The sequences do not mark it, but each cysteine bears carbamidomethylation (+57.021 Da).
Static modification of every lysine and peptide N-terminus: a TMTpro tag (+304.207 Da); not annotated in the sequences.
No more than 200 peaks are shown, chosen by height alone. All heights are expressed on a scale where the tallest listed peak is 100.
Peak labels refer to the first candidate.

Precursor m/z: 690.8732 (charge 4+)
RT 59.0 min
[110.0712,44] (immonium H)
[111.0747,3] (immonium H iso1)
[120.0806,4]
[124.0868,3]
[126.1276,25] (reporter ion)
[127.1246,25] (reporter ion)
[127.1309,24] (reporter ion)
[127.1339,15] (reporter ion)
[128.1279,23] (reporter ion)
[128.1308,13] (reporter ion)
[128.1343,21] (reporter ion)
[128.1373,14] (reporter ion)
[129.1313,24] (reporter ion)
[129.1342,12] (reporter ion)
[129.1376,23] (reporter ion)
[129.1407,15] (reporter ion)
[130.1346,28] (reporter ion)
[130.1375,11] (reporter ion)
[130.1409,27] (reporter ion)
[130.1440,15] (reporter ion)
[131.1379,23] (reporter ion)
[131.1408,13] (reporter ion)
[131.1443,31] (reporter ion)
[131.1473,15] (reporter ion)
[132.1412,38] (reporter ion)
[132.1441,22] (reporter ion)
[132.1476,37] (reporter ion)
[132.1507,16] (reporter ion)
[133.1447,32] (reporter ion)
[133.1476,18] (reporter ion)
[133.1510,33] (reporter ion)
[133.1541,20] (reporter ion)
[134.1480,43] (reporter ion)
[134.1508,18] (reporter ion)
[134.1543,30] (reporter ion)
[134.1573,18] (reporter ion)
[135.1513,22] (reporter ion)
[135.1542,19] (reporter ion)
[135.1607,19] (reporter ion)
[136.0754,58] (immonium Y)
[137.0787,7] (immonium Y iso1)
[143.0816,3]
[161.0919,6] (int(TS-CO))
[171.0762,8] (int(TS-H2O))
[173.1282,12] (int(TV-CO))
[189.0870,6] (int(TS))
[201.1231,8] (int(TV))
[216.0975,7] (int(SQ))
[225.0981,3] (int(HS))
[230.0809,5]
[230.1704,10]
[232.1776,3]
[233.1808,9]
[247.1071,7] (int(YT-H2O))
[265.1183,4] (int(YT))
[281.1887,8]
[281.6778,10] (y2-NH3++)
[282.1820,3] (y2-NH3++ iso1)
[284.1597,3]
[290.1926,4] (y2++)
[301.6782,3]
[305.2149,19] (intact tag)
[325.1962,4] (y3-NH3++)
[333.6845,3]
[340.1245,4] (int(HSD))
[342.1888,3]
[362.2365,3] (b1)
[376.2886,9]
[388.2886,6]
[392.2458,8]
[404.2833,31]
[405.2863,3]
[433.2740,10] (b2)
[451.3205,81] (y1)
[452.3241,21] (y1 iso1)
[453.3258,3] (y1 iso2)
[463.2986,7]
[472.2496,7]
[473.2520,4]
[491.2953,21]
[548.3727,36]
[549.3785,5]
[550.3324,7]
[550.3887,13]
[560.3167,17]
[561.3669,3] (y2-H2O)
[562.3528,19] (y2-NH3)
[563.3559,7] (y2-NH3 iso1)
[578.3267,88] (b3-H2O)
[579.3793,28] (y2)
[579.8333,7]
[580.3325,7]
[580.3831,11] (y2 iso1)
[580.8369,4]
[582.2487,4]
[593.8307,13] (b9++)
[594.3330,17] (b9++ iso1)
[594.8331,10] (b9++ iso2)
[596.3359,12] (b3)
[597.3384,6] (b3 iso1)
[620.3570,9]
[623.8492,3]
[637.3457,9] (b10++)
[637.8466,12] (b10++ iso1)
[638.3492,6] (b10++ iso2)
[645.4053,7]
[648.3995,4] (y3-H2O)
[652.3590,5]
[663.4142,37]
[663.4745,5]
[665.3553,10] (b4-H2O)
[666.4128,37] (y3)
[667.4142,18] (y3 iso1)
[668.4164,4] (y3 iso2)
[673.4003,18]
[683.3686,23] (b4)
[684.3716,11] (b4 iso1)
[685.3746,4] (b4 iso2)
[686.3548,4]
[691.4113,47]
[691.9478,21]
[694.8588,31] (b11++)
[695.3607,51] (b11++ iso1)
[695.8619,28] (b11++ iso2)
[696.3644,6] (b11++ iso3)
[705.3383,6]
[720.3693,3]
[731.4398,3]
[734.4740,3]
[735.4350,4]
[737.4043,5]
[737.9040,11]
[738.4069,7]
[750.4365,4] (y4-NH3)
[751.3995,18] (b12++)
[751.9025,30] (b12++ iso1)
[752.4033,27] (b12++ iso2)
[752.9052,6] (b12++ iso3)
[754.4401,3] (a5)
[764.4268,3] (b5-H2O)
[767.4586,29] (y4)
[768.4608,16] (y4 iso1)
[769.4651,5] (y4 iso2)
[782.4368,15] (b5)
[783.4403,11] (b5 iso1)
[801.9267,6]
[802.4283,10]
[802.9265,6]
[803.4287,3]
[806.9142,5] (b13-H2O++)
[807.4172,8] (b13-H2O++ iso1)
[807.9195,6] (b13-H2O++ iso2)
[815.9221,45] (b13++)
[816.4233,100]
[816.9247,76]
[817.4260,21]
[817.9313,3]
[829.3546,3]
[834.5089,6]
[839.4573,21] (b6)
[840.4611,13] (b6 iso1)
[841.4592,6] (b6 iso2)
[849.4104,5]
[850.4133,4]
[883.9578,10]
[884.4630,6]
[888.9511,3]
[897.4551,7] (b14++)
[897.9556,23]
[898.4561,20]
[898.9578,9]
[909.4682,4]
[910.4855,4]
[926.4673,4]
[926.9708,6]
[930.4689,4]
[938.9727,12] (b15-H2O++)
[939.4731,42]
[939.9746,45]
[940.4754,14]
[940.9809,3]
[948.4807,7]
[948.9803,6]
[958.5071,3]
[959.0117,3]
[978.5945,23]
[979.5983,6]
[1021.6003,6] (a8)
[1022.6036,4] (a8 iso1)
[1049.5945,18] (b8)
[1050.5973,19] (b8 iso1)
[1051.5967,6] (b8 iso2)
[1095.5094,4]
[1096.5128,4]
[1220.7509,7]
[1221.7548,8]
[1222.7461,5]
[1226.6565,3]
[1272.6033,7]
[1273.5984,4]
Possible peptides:
  GAYSVGPLHSDLEYTVTSQK | almost certain, 99%
Mods: only the fixed ones
Chemical formula: C111[13C]14H196N26[15N]4O39
Calculated mass: 2759.4627 Da
Explained intensity: 66%
Bond coverage: 17 of 19
Measured neutral mass: 2759.464 Da
Order taken from the database: P7-L8, T15-V16

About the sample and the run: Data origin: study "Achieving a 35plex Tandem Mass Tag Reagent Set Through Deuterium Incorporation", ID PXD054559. The sample was obtained from Homo sapiens. Conditions of this sample: material: cells. Digestion was done with trypsin. Fragmentation mode: HCD.